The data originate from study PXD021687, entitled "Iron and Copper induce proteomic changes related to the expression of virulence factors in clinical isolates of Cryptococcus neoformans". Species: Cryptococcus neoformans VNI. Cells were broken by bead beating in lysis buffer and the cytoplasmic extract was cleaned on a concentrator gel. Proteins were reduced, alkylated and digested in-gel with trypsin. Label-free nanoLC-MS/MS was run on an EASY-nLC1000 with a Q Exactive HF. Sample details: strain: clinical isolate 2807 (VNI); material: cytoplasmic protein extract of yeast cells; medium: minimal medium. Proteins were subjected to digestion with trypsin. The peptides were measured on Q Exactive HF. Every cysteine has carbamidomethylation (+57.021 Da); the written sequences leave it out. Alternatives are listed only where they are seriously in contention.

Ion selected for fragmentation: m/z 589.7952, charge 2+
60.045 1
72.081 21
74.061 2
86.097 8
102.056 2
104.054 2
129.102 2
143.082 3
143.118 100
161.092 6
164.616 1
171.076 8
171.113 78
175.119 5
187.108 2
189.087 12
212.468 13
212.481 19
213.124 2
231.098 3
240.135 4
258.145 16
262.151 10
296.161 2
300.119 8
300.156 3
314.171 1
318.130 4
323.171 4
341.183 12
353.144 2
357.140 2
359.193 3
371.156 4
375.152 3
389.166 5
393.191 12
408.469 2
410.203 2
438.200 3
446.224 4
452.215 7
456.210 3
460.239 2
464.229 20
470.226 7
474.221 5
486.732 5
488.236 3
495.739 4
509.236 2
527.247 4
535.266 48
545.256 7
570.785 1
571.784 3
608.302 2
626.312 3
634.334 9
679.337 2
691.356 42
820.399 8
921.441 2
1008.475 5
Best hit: AVSTEGVAAMSR 99%
Modifications: none
Precursor mass error: -0.2 ppm
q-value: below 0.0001
Protein: histidinol-phosphate transaminase (CNAG_03812, J9VGN9)
Species: Cryptococcus neoformans
Neutral mass: 1177.576 Da
Stretches of unproven order: A1-V2
Matched peaks:
60.045,immonium S
72.081,immonium V
74.061,immonium T
102.056,immonium E
104.054,immonium M
143.082,internal-AA
143.118,a2
161.092,internal-ST-CO
171.076,internal-ST-H2O
171.113,b2
175.119,y1
187.108,internal-VS
189.087,internal-ST
231.098,internal-TE
240.135,b3-H2O
258.145,b3
262.151,y2
300.119,internal-STE-H2O
318.130,internal-STE
341.183,b4-H2O
359.193,b4
375.152,internal-STEG
393.191,y3
460.239,a5
464.229,y4
470.226,b5-H2O
488.236,b5
495.739,y10-H2O^2
527.247,b6-H2O
535.266,y5
545.256,b6
626.312,b7-H2O
634.334,y6
691.356,y7
820.399,y8
921.441,y9
1008.475,y10